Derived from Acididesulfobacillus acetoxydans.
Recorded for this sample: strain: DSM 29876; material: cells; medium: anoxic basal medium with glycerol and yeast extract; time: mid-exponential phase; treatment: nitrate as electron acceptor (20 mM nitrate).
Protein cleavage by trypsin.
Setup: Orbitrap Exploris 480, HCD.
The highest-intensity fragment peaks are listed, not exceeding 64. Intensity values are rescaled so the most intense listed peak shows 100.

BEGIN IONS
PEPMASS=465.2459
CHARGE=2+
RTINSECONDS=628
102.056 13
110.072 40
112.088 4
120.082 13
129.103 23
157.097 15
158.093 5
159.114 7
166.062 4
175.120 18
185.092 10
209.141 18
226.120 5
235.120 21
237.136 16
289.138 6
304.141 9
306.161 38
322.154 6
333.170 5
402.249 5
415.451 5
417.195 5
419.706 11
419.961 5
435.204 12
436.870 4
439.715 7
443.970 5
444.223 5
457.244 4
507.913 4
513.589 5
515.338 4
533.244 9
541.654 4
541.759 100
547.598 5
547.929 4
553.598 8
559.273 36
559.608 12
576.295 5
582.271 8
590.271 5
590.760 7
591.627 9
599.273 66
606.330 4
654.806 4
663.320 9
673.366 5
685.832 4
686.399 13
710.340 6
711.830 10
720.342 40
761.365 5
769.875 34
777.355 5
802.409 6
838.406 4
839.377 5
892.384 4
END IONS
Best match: GGEGNLNIR
Estimated confidence: high
Modified residues: none; Chemical formula: C37H64N14O14; Calculated monoisotopic mass: 928.4726 Da; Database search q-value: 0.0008; Protein: Cadmium, cobalt and zinc/H(+)-K(+) antiporter (DEACI_2388, A0A8S0X5J9); Protein positions: 172-180; Protein's organism: Acididesulfobacillus acetoxydans
What each peak is:
102.056: imm E
112.088: imm R-17
158.093: y1-17
175.120: y1
402.249: y3
515.338: y4
686.399: y6
Probably co-isolated: SPHVNKDSREQFEMR (4+), giving b2 185.092, y2 306.161, b3 322.154, y3 435.204, y4 582.271, y6 839.377